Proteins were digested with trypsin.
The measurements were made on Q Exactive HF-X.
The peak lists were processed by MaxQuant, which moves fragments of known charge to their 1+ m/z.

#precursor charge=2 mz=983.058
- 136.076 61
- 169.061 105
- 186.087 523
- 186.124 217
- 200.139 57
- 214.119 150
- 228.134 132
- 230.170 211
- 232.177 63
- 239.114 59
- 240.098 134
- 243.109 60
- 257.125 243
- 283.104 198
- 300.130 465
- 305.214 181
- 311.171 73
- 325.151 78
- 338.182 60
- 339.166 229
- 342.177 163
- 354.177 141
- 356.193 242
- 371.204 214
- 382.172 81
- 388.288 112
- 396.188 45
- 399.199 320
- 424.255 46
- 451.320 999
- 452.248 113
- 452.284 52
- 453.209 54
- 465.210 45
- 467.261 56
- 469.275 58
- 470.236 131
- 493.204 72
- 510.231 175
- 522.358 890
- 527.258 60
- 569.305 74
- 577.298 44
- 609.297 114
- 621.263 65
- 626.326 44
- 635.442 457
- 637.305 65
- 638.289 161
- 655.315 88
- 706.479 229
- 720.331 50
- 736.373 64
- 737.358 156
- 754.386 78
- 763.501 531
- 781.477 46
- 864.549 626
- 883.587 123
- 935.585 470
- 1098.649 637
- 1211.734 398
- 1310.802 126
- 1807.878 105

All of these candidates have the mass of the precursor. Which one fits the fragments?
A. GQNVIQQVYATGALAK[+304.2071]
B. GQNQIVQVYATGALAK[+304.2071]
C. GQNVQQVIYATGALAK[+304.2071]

The answer is C.

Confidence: high, 99%
Explained peaks:
m/z 136.076: Imm-Y
m/z 169.061: b2-NH3
m/z 186.087: b2
m/z 186.124: internal NV-CO
m/z 200.139: internal VQ-CO
m/z 214.119: internal NV
m/z 228.134: internal VQ
m/z 243.109: internal QN
m/z 257.125: internal QQ
m/z 283.104: b3-NH3
m/z 300.130: b3
m/z 305.214: tag ion
m/z 342.177: internal QNV
m/z 356.193: internal VQQ
m/z 371.204: a4
m/z 382.172: b4-NH3
m/z 399.199: b4
m/z 451.320: y1
m/z 469.275: internal QQVI
m/z 470.236: internal QNVQ
m/z 510.231: b5-NH3
m/z 522.358: y2
m/z 527.258: b5
m/z 635.442: y3
m/z 637.305: b6-H2O
m/z 638.289: b6-NH3
m/z 655.315: b6
m/z 706.479: y4
m/z 736.373: b7-H2O
m/z 737.358: b7-NH3
m/z 754.386: b7
m/z 763.501: y5
m/z 864.549: y6
m/z 935.585: y7
m/z 1098.649: y8
m/z 1211.734: y9
m/z 1310.802: y10